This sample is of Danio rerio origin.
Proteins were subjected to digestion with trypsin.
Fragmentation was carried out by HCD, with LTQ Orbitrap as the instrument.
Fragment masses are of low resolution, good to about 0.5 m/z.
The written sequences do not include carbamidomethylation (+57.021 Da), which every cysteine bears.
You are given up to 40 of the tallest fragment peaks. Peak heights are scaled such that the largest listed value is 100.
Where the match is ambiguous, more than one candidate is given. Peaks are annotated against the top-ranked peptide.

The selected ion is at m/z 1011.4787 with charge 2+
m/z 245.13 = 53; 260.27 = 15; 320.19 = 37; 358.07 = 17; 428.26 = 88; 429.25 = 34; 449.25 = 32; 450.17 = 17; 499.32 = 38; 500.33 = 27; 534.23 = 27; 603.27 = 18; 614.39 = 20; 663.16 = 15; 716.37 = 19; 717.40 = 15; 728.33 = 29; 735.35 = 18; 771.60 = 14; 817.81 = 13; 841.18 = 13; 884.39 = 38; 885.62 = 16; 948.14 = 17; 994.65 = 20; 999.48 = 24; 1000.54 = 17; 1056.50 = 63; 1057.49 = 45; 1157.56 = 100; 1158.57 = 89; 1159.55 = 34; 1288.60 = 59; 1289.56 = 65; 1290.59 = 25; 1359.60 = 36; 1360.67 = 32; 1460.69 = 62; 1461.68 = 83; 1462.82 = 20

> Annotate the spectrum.
260.27 (y2 +LK), 428.26 (y4 +PA), 499.32 (y5 +A), 614.39 (y6 +D), 728.33 (y7 +N), 884.39 (y9 +GV), 999.48 (y10 +D), 1056.50 (y11 +G), 1157.56 (y12 +T), 1288.60 (y13 +M), 1359.60 (y14 +A), 1460.69 (y15 +T), 320.19 (b3 +GFD), 449.25 (b4 +E), 663.16 (b6 +IT), 716.37 (b7-H2O), 534.23 (a5), 429.25 (y4 isotope), 1000.54 (y10 isotope), 1057.49 (y11 isotope), 1158.57 (y12 isotope), 1360.67 (y14 isotope)

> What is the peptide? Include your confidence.
GFDEITAMTGDGVNDAPALK, probability 99%

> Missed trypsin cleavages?
No missed sites.

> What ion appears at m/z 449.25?
The m/z 449.25 peak is b4, meaning the first 4 residues (GFDE), charge 1+.